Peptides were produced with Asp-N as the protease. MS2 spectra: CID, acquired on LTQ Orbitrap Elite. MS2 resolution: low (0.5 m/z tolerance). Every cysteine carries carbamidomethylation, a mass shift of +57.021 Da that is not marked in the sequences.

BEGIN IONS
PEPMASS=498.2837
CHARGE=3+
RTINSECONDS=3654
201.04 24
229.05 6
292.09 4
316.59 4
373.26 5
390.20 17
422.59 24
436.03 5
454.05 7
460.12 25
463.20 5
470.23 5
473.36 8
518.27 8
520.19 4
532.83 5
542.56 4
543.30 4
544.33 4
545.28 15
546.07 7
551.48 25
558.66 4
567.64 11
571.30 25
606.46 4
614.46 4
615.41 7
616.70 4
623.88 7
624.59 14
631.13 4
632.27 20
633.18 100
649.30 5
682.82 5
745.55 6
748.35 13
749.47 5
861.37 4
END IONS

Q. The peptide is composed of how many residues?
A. Its length is 13 residues.

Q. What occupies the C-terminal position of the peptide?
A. K, that is, lysine.

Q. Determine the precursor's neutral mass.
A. 1491.829 Da [(m/z − 1.00728) × 3].

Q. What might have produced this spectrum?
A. DLYKEVLNKGVSK (confidence 99%)

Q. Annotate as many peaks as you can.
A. 390.20 (y4), 518.27 (y5), 745.55 (y7), 551.48 (y10^2), 633.18 (y11^2), 460.12 (y12^3), 229.05 (b2), 520.19 (b4), 649.30 (b5), 748.35 (b6), 861.37 (b7), 623.88 (y11-H2O^2), 201.04 (a2), 632.27 (y6 or b5-NH3), 749.47 (b6 13C)

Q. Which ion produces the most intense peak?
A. Identity of m/z 633.18: y11^2 - the last 11 residues (YKEVLNKGVSK), charge 2+.

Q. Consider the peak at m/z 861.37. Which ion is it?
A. Ion: b7. m/z: 861.37. Corresponds to the first 7 residues (DLYKEVL), charge 1+.

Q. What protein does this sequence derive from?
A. Probable 26S proteasome regulatory subunit rpn6 (rpn6, Q9P7S2), residues 24 to 36.